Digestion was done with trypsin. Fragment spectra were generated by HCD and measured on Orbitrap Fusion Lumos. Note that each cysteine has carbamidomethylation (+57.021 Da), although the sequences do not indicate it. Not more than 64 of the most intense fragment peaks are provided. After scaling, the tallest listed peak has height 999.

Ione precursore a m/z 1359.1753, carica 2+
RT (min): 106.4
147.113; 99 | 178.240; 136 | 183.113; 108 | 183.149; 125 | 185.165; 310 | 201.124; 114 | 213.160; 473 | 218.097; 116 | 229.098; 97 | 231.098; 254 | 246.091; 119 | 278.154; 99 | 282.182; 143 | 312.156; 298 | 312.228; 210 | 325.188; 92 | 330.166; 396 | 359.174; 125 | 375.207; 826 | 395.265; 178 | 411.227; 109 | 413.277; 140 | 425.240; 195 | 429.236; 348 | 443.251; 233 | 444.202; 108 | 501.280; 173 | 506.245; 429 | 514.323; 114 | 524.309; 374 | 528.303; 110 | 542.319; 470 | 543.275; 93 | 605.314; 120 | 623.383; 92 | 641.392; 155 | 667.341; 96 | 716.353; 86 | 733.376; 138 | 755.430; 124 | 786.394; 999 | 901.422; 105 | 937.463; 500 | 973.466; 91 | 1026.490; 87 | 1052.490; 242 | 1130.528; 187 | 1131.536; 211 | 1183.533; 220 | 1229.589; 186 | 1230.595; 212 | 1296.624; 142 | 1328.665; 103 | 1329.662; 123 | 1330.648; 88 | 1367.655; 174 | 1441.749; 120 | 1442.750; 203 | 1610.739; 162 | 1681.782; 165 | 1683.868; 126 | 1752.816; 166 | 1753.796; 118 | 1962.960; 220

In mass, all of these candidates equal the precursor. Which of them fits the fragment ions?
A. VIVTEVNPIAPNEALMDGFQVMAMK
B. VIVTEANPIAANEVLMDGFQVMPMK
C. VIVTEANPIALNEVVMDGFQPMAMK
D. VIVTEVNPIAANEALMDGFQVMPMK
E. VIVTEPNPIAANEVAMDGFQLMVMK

Answer: D

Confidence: highly likely, 90%
Fragment matches: y(1)+ = 147.11, y(2)+ = 278.15, y(3)+ = 375.21, y(4)+ = 506.25, y(5)+ = 605.31, y(6)+ = 733.38, y(8)+ = 937.46, y(9)+ = 1052.49, y(10)+ = 1183.53, y(11)+ = 1296.62, y(12)+ = 1367.66, y(14)+ = 1610.74, y(15)+ = 1681.78, y(16)+ = 1752.82, y(18)+ = 1962.96, b(2)+ = 213.16, b(3)+ = 312.23, b(4)+ = 413.28, b(5)+ = 542.32, b(6)+ = 641.39, b(7)+ = 755.43, y(6)-NH3+ = 716.35, y(18)-NH3++ = 973.47, b(4)-H2O+ = 395.27, b(5)-H2O+ = 524.31, b(6)-H2O+ = 623.38, a(2)+ = 185.17, a(5)+ = 514.32, internal VT-H2O = 183.11, internal VT = 201.12, internal TE = 231.10, internal PIA = 282.18, internal VTE-H2O = 312.16, internal NPI = 325.19, internal VTE = 330.17, internal QVM = 359.17, internal VTEV = 429.24, internal IVTE = 443.25